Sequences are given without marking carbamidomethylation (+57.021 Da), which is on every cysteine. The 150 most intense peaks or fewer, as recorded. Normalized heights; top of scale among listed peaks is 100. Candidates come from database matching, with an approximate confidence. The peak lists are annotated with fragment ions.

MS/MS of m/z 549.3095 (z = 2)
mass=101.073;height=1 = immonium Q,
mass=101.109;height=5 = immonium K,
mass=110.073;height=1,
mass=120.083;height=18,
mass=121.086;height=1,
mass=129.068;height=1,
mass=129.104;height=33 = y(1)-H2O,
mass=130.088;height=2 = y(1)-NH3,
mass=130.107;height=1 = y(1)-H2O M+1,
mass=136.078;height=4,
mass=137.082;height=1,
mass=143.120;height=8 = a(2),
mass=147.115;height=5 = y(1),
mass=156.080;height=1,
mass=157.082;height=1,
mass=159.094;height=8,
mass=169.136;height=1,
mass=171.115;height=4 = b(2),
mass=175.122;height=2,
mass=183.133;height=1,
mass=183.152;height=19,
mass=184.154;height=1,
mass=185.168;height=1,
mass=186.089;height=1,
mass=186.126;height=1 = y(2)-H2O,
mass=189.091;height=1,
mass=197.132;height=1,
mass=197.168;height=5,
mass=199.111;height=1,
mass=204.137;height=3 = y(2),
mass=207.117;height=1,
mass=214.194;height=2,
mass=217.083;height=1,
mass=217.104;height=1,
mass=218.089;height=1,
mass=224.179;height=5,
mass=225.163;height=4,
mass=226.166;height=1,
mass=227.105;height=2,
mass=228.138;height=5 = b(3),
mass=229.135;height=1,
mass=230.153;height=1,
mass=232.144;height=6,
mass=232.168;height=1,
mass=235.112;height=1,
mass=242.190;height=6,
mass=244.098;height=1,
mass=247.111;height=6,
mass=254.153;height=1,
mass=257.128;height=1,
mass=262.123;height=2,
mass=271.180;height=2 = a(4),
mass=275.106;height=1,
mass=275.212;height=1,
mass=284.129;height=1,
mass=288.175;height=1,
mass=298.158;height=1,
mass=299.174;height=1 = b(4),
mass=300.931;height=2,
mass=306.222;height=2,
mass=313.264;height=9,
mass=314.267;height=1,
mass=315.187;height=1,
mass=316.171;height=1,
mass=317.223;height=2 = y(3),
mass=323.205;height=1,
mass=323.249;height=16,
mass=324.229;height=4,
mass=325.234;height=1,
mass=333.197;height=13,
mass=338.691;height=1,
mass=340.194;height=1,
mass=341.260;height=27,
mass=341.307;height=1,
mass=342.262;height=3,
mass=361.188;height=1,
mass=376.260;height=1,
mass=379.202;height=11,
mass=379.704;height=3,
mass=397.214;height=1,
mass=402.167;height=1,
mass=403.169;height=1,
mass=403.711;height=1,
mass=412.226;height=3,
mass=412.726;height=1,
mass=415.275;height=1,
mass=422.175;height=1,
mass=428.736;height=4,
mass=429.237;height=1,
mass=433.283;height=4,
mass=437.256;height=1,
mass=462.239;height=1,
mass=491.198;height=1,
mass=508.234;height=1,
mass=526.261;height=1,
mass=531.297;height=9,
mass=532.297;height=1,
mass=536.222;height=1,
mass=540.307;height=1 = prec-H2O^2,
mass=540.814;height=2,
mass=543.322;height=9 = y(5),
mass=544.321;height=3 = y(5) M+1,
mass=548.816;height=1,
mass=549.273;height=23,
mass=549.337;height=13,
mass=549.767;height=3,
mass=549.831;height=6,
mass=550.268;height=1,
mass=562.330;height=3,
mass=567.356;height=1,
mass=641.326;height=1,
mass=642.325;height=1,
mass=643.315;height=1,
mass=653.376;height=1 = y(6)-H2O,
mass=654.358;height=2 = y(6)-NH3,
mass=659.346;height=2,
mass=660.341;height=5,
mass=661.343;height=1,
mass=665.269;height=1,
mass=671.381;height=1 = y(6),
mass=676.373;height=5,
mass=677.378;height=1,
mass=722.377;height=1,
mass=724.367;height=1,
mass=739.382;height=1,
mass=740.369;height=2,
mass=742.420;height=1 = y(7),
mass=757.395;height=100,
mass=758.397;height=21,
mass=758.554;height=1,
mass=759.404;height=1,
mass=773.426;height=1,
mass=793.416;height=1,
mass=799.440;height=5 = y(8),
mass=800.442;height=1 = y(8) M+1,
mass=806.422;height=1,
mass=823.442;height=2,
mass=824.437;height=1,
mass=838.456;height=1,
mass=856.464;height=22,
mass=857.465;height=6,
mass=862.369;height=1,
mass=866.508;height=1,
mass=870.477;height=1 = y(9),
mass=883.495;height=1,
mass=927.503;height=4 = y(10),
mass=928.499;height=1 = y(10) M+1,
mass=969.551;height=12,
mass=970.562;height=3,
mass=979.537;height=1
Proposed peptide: GLGAGAQPEIGK
Reliability: probable, 90%
Molecular formula: C47H80N14O16
Calculated monoisotopic mass: 1096.5877 Da
Explained intensity: 17%
Bond coverage: 9 of 11
Protein match: Cell division protein FtsZ (ftsZ, A0A1D2K4K9)
Measured neutral mass: 1096.604 Da
Residues the ladder does not order: G1-L2, P8-E9
Probably mixed in: KLVPEGIEGR, charge 2, m/z 549.33; its peaks: 175.122 is y(1); 232.144 is y(2); 242.190 is b(2); 341.260 is b(3); 361.188 is y(3); 531.297 is y(5); 567.356 is b(5); 660.341 is y(6); 757.395 is y(7); 856.464 is y(8); 866.508 is b(8); 969.551 is y(9)

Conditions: Experimental condition: material: bacterial cells; medium: meat simulation medium; time: exponential growth phase. Protease for the digest: trypsin. Peptides were fragmented with HCD and the spectra were recorded on Q Exactive HF-X.